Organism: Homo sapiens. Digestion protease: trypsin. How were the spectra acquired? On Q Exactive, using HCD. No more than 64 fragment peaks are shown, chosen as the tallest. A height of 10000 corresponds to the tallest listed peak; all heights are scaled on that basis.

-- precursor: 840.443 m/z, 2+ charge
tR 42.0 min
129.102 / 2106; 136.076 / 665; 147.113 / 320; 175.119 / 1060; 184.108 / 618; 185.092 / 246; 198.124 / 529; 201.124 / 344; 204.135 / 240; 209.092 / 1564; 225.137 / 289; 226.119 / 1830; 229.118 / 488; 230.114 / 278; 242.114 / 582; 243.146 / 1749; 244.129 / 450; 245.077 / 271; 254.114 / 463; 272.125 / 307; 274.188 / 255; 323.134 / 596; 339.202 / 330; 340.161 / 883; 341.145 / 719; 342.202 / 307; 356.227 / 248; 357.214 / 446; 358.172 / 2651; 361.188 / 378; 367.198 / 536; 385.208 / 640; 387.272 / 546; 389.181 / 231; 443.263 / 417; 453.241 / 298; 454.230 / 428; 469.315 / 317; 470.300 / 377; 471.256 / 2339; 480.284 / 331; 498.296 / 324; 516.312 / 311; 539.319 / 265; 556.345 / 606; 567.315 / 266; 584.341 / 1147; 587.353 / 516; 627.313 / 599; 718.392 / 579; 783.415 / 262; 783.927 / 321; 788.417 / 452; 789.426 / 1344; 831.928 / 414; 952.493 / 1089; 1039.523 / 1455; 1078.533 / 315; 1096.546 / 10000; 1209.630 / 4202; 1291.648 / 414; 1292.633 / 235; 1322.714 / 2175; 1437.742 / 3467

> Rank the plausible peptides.
* NKDLIGSYAMAELVR: 0.99

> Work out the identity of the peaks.
- Y immonium, 136.076
- y1, 175.119
- int. DL-CO, 201.124
- b2-H2O, 225.137
- b2-NH3, 226.119
- int. DL, 229.118
- b2, 243.146
- int. KD, 244.129
- y2, 274.188
- b3-H2O, 340.161
- b3-NH3, 341.145
- int. DLI, 342.202
- int. KDL, 357.214
- b3, 358.172
- y3, 387.272
- a4, 443.263
- b4-H2O, 453.241
- b4-NH3, 454.230
- int. KDLI, 470.300
- b4, 471.256
- y4, 516.312
- a5, 556.345
- b5-NH3, 567.315
- b5, 584.341
- y5, 587.353
- y6, 718.392
- y14²⁺, 783.415
- y7, 789.426
- precursor-NH3²⁺, 831.928
- y8, 952.493
- y9, 1039.523
- y10-H2O, 1078.533
- y10, 1096.546
- y11, 1209.630
- y12, 1322.714
- y13, 1437.742

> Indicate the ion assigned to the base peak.
The peak at m/z 1096.546 is assigned to y10, which represents the last 10 residues (GSYAMAELVR), charge 1+.

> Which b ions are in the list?
b2, b3, b4 and b5.

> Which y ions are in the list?
y1, y2, y3, y4, y5, y6, y7, y8, y9, y10, y11, y12, y13 and y14.

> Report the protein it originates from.
Splicing regulator ARVCF (ARVCF, O00192), residues 742 to 756.